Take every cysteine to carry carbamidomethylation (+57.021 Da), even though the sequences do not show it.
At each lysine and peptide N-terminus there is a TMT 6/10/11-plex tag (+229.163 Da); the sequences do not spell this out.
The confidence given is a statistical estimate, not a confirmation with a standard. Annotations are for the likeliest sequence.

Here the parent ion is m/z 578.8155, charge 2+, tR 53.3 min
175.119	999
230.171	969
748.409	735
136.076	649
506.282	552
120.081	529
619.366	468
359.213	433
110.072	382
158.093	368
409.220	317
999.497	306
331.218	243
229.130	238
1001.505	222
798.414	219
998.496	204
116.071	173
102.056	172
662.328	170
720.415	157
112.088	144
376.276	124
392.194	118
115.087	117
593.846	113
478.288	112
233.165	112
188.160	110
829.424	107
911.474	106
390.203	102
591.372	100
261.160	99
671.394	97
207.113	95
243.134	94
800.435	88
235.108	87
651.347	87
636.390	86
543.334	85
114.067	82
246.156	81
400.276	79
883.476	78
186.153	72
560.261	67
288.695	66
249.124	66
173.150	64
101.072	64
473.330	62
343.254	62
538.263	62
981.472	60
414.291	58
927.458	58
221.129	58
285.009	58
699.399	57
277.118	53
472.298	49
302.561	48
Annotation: y(1) (175.12) | y(2) (246.16) | y(3) (409.22) | y(4) (538.26) | y(5) (651.35) | y(6) (798.41) | b(1) (359.21) | b(2) (506.28) | b(3) (619.37) | b(4) (748.41) | b(5) (911.47) | y(1)-NH3 (158.09) | y(2)-NH3 (229.13) | y(3)-NH3 (392.19) | a(1) (331.22) | a(2) (478.29) | a(3) (591.37) | a(4) (720.42) | a(5) (883.48) | internal YA-CO (207.11) | internal FL-CO (233.17) | internal YA (235.11) | internal LE (243.13) | internal FL (261.16) | internal FLE (390.20) | immonium E (102.06) | immonium R-NH3 (112.09) | immonium F (120.08) | immonium Y (136.08) | whole tag (230.17)
Top candidate: EFLEYAR
Conf.: 99%
Theoretical neutral mass: 1155.6127 Da; Precursor mass error: +3.2 ppm; Explained intensity: 71%; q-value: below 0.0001; Taxon: Mus musculus; Order taken from the database: none

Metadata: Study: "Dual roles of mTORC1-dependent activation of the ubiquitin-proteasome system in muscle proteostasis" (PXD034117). Origin (species): Mus musculus. Recorded for this sample: material: skeletal muscle. The sample was digested using trypsin. Analysis was carried out on Q Exactive HF.